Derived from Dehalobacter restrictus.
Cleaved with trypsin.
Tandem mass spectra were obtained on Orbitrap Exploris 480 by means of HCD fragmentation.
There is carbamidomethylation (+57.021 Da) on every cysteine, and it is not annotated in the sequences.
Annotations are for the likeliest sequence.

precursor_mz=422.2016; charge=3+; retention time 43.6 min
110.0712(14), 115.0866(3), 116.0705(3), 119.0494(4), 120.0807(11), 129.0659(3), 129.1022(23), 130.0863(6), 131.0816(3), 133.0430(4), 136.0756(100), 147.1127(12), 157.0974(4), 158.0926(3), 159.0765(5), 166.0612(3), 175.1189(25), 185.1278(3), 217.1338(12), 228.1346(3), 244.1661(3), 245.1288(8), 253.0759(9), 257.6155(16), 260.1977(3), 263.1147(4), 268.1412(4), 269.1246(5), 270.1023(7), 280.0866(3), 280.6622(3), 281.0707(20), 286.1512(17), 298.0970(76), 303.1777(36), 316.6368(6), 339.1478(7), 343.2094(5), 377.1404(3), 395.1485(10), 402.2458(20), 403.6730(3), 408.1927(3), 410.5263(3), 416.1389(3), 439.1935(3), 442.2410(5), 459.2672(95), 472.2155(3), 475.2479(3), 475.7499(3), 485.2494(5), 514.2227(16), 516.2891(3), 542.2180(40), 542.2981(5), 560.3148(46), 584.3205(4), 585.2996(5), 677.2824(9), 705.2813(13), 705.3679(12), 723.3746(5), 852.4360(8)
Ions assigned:
110.07 → H immonium
120.08 → F immonium
129.10 → internal GV-CO
131.08 → internal TG-CO
133.04 → a1+
136.08 → Y immonium
157.10 → internal GV
158.09 → y1-NH3+
159.08 → internal TG
175.12 → y1+
217.13 → internal PF-CO
228.13 → internal VQ
245.13 → internal PF
270.10 → a2+
280.09 → b2-H2O+
280.66 → y5++
286.15 → y2-NH3+
298.10 → b2+
303.18 → y2+
377.14 → b3-H2O+
395.15 → b3+
402.25 → y3+
408.19 → internal PFY
442.24 → y4-NH3+
459.27 → y4+
475.25 → y8-H2O++
475.75 → y8-H2O++ isotope
514.22 → a4+
542.22 → b4+
560.31 → y5+
677.28 → a5+
705.28 → b5+
705.37 → y6-H2O+
723.37 → y6+
852.44 → y7-H2O+
Peptide call: CHPFYTGVQR
Confidence: 0.99
PTMs: only the fixed ones | Formula: C56H81N17O15S | Calculated mass: 1263.5819 Da | Mass error: +0.9 ppm | Intensity explained: 81% | Bonds covered: 8 of 9 | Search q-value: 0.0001 | Protein: Large ribosomal subunit protein bL31 (rpmE, A0A857DN23) | Location: 39-48 | Order taken from the database: C1-H2